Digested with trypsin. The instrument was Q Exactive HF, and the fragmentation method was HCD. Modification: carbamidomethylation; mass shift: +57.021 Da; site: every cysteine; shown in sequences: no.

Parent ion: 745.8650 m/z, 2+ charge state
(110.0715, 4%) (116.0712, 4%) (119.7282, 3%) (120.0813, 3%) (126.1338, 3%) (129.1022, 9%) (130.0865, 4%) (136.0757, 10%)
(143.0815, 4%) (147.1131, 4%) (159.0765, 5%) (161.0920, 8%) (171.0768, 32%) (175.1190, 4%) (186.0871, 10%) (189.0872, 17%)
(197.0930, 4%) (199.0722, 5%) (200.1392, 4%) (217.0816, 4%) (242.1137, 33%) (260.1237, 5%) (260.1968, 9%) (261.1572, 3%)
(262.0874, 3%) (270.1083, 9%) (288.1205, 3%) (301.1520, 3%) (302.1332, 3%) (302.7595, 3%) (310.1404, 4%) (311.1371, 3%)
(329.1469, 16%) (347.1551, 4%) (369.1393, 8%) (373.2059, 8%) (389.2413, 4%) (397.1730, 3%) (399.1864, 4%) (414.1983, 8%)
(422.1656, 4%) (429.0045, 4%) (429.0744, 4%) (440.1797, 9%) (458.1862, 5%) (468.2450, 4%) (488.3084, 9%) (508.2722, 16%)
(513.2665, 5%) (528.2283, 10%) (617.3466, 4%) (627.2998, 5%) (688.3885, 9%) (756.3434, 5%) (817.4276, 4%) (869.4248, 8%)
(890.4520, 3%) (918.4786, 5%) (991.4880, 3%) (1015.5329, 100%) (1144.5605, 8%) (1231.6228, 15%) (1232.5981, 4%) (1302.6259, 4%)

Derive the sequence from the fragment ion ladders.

The uncharged mass of the precursor at m/z 745.8650 (2+) is 1489.715 Da.

y ladder from the C-terminus, baseline water + proton = 19.018:
y1 147.1131: +128.0953 = K
y2 260.1968: +113.0837 = L/I
y3 389.2413: +129.0445 = E
y4 488.3084: +99.0671 = V
y5 617.3466: +129.0382 = E
y6 688.3885: +71.0419 = A
y7 817.4276: +129.0391 = E
y8 918.4786: +101.0510 = T
y9 1015.5329: +97.0543 = P
y10 1144.5605: +129.0276 = E
y12 1302.6259: +158.0654 = a gap consistent with A + S, or G + T
Last y -> MH+ (whole peptide): 188.10 = a gap consistent with S + T

b series | from N-terminus | start H+ (1.007):
b2 189.0872: +188.0799 = a gap consistent with G + M, or S + T
b3 260.1237: +71.0365 = A
b4 347.1551: +87.0314 = S

Together the steps give <188.0799>ASEPTEAEVELK, with each open stretch written as its mass. Each L may be isoleucine.

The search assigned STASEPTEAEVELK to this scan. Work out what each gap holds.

- ST: calculated 188.080, observed 188.0799
The whole peptide comes to 1489.715 Da, against 1489.715 measured.

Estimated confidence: 0.99
Marked peaks: y1 +K at 147.1131, y2 +L at 260.1968, y3 +E at 389.2413, y4 +V at 488.3084, y5 +E at 617.3466, y6 +A at 688.3885, y7 +E at 817.4276, y8 +T at 918.4786, y9 +P at 1015.5329, y9^2+ at 508.2722, y10 +E at 1144.5605, y11 +S at 1231.6228, y12 +A at 1302.6259, b2 +ST at 189.0872, b3 +A at 260.1237, b4 +S at 347.1551, y1-H2O at 129.1022, y1-NH3 at 130.0865, b2-H2O at 171.0768, b3-H2O at 242.1137, b4-H2O at 329.1469, b5-H2O at 458.1862, a2 at 161.0920, internal AS at 159.0765, internal SE-H2O at 199.0722, internal SE at 217.0816, internal ASE-H2O at 270.1083, internal ASE at 288.1205, internal TEA at 302.1332, internal PTEA at 399.1864, internal PTEAE at 528.2283, internal PTEAEV at 627.2998